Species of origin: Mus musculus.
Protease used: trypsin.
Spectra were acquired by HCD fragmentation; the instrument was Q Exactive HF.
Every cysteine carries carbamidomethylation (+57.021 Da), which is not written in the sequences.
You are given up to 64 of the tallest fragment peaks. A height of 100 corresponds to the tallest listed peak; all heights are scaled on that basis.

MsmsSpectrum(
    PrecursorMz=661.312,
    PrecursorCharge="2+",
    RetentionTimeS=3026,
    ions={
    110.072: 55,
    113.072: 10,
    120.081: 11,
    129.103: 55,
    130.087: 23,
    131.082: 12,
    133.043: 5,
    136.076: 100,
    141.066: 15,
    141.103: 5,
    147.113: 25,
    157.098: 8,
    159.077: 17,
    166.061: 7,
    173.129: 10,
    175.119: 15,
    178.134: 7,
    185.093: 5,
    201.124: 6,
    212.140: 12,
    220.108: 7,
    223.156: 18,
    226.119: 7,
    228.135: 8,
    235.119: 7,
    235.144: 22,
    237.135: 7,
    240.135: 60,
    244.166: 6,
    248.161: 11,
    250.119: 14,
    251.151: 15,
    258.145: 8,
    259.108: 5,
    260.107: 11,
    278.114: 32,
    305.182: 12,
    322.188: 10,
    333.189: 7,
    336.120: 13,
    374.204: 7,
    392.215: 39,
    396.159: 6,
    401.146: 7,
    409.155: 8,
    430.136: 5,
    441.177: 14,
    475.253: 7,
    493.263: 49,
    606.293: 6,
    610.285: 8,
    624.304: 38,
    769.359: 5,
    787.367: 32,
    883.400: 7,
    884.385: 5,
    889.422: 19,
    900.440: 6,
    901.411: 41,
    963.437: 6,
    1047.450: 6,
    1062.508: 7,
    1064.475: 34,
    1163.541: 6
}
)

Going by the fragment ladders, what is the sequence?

Precursor (2+) at m/z 661.312: neutral mass 1320.609 Da.

y series, C-terminal end first, starting from the mass of water plus a proton (19.018):
y1 147.113: +128.095 = K
y2 248.161: +101.048 = T
y3 305.182: +57.021 = G
y4 392.215: +87.033 = S
y5 493.263: +101.048 = T
y6 624.304: +131.041 = M
y7 787.367: +163.063 = Y
y8 901.411: +114.044 = N
y9 1064.475: +163.064 = Y
y10 1163.541: +99.066 = V
Spacing between the final y ion and MH+: 158.08 = a gap consistent with A + S, or G + T

b series read N-terminus first; origin at a proton (1.007):
b2 159.077: +158.070 = a gap consistent with A + S, or G + T
b3 258.145: +99.068 = V

Result: (158.070 Da)VYNYMTSGTK, incomplete where a mass is shown.

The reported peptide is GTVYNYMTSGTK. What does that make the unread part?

The gap of 158.070 is GT, calculated 158.069.
Peptide mass: 1320.602 Da (calculated).

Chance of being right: 0.99
Explained peaks: 136.076 = Imm-Y | 240.135 = b3-H2O | 129.103 = y1-H2O | 493.263 = y5 | 901.411 = y8 | 392.215 = y4 | 624.304 = y6 | 1064.475 = y9 | 278.114 = YN internal | 787.367 = y7 | 147.113 = y1 | 130.087 = y1-NH3 | 159.077 = b2 | 141.066 = b2-H2O | 250.119 = YN-CO internal | 441.177 = YNY internal | 305.182 = y3 | 131.082 = a2 | 248.161 = y2 | 173.129 = TV-CO internal | 258.145 = b3 | 409.155 = NYM internal | 374.204 = y4-H2O | 883.400 = y8-H2O | 475.253 = y5-H2O | 606.293 = y6-H2O | 396.159 = YMT internal | 1047.450 = y9-NH3 | 201.124 = TV internal | 1163.541 = y10 | 884.385 = y8-NH3 | 769.359 = y7-H2O